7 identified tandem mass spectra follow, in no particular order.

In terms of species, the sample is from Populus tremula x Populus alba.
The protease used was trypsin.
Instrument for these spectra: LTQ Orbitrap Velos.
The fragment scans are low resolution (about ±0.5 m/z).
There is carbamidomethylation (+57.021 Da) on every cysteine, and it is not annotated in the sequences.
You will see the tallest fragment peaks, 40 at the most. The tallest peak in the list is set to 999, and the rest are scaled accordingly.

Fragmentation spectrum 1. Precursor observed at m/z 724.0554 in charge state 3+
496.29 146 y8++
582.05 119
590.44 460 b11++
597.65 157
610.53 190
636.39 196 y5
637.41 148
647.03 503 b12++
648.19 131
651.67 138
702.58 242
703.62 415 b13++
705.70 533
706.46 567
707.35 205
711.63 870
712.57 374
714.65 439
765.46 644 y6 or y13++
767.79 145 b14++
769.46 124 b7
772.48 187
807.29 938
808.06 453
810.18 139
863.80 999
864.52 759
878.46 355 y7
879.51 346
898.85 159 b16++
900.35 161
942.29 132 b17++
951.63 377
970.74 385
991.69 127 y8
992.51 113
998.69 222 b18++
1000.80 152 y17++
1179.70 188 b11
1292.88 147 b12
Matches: {"AVNENIKVPDVILEM[+15.9949]NSLR": "99%"}
Mods: oxidation on M15 | Calculated monoisotopic mass: 2169.1464 Da | Intensity explained: 31%

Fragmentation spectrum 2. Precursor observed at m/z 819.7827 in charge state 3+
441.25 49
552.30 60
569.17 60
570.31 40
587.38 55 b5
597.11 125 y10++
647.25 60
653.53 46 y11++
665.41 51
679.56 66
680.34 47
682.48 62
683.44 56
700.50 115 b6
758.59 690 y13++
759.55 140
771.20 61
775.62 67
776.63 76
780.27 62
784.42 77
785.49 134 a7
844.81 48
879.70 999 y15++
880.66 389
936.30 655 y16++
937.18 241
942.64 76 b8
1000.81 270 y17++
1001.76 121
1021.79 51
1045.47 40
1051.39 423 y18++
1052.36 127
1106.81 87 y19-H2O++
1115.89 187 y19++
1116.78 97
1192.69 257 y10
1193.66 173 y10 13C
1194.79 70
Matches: {"LNETEIIEPLIPSVLQNLEHR": "90%"}
Mods: none | Calculated monoisotopic mass: 2456.3275 Da | Intensity explained: 66%

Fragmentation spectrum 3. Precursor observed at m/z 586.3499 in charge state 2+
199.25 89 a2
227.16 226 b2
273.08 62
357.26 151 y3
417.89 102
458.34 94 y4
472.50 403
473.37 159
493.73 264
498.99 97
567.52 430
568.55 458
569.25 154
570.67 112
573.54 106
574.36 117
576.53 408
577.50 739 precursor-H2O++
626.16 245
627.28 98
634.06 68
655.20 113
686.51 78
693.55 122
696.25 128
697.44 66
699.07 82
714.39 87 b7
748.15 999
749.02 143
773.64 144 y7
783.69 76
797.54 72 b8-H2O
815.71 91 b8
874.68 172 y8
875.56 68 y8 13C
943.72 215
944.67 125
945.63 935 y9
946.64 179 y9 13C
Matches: {"ILATSDLTPLK": "99%"}
Mods: none | Calculated monoisotopic mass: 1170.6860 Da | Intensity explained: 36%

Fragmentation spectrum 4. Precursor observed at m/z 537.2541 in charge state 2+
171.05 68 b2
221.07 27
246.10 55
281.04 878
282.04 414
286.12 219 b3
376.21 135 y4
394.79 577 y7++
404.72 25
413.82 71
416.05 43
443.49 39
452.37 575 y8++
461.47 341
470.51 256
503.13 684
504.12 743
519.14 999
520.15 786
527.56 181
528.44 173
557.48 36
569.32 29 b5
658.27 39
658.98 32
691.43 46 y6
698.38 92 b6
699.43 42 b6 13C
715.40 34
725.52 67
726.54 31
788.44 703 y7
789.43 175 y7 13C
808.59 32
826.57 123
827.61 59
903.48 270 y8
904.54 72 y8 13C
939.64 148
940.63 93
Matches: {"GLDPWEGGSR": "99%"}
Mods: none | Calculated monoisotopic mass: 1072.4938 Da | Intensity explained: 32%

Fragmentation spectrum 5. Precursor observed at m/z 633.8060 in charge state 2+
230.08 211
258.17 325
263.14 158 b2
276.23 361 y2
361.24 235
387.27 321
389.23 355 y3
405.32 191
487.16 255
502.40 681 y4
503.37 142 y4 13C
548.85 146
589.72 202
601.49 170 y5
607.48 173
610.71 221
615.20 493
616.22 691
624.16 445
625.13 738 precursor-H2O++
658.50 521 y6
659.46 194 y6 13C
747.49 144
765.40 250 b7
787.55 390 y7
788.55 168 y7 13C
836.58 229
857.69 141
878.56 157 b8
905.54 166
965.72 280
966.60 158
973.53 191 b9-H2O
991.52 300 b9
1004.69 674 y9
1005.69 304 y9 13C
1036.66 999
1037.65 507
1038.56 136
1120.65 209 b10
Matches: {"FDGCEGVLIEK": "99%"}
Mods: only the fixed ones | Calculated monoisotopic mass: 1265.5962 Da | Intensity explained: 47%

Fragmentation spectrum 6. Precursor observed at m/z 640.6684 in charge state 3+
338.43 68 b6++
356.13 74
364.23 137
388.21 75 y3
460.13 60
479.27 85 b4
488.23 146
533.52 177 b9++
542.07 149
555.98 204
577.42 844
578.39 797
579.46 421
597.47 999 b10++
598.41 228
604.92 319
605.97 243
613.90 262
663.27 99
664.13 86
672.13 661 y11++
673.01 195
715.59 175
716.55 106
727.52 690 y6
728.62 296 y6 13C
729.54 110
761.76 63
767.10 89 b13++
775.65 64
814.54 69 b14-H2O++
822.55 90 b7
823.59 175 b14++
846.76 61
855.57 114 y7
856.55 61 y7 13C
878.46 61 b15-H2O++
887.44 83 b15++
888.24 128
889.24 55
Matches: {"IHEVVPM[+15.9949]DQQPELLQK": "99%"}
Mods: oxidation on M7 | Calculated monoisotopic mass: 1918.9822 Da | Intensity explained: 43%

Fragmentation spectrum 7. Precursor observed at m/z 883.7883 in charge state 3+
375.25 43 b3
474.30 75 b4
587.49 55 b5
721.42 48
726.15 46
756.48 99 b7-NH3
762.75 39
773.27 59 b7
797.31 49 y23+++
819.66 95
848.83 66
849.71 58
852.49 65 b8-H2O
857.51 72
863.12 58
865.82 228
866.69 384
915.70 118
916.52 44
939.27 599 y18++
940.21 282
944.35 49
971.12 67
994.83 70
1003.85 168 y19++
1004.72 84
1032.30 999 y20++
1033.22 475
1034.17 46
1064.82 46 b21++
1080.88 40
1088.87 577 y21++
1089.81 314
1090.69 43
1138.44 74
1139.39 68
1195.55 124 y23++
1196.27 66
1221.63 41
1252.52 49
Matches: {"IFNVLGEPVDDLGPVDTGTTSPIHR": "90%"}
Mods: none | Calculated monoisotopic mass: 2648.3446 Da | Intensity explained: 49%